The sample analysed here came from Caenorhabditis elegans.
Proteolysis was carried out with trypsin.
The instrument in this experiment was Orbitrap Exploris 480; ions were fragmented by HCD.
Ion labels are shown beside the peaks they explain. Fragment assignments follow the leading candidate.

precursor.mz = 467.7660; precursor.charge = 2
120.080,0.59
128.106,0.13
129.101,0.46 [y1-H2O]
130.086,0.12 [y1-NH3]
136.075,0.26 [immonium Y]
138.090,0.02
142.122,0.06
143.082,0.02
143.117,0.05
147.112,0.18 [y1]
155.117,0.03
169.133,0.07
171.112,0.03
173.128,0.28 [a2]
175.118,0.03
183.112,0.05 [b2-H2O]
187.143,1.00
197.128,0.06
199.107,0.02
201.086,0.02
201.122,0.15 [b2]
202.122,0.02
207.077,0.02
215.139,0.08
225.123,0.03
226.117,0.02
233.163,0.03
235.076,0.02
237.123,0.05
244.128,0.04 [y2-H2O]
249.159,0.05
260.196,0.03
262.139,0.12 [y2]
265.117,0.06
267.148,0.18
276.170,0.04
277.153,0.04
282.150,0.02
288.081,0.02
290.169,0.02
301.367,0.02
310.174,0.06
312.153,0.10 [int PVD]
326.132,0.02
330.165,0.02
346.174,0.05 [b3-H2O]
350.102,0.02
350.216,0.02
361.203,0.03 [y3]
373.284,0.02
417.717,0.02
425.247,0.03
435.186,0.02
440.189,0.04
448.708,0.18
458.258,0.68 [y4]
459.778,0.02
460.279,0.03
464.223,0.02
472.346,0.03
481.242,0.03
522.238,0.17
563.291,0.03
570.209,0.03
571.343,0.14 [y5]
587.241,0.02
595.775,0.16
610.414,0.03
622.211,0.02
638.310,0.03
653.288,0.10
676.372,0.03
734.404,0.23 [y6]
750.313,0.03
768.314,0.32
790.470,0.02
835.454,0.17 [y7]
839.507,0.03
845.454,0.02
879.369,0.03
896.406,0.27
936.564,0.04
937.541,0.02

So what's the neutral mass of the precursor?
Take the m/z, subtract 1.00728, multiply what remains by 2, and you get 933.517 Da.

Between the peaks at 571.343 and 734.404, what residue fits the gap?
The spacing of 163.061 matches tyrosine (Y), whose residue mass is 163.063.

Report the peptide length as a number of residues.
It has 8 residues.

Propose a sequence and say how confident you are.
VTYLPVDK
Confidence: 0.99

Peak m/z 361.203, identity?
That's y3 at m/z 361.203, in other words the last 3 residues (VDK), charge 1+.

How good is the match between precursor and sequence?
Calculated m/z: 467.7658; error: +0.3 ppm.

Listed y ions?
y1, y2, y3, y4, y5, y6 and y7.